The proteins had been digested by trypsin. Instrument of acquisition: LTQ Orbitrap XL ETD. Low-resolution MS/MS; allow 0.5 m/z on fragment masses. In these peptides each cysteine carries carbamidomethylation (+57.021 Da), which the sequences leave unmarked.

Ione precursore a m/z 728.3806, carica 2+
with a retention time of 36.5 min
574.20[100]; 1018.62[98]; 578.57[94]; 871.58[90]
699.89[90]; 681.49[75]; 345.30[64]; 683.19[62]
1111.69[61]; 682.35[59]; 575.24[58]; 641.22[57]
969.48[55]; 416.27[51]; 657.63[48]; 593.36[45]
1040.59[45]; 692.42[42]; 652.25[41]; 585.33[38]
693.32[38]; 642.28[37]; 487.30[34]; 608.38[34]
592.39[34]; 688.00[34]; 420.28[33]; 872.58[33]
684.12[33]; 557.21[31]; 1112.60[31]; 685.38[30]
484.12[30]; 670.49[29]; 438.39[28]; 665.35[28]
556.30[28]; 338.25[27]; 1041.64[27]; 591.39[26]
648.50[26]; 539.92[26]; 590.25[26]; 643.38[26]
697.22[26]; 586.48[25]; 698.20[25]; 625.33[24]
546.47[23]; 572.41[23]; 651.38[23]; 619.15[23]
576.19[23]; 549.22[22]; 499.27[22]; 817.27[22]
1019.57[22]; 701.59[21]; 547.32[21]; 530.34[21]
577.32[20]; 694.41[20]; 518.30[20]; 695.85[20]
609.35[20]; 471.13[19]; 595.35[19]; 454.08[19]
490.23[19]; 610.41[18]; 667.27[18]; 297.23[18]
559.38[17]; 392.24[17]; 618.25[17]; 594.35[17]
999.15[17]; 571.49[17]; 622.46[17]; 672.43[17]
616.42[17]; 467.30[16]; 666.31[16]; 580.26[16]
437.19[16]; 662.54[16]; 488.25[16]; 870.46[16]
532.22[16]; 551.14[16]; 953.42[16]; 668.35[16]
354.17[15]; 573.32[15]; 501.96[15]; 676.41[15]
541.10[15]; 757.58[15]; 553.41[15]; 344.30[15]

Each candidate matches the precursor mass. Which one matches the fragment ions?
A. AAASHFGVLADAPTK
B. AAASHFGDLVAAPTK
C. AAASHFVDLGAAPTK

AAASHFGDLVAAPTK (B). Number of matched b and y ions: 13 for A, 19 for B and 15 for C.

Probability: 0.99
Annotated peaks: {"345.30": "y3", "416.27": "y4", "420.28": "b5-H2O", "438.39": "b5", "487.30": "y5", "578.57": "y11^2+", "585.33": "b6", "657.63": "y13^2+", "870.46": "b9", "871.58": "y9", "872.58": "y9 isotope", "969.48": "b10", "1018.62": "y10", "1019.57": "y10 isotope", "1040.59": "b11", "1041.64": "b11 isotope", "1111.69": "b12", "1112.60": "b12 isotope"}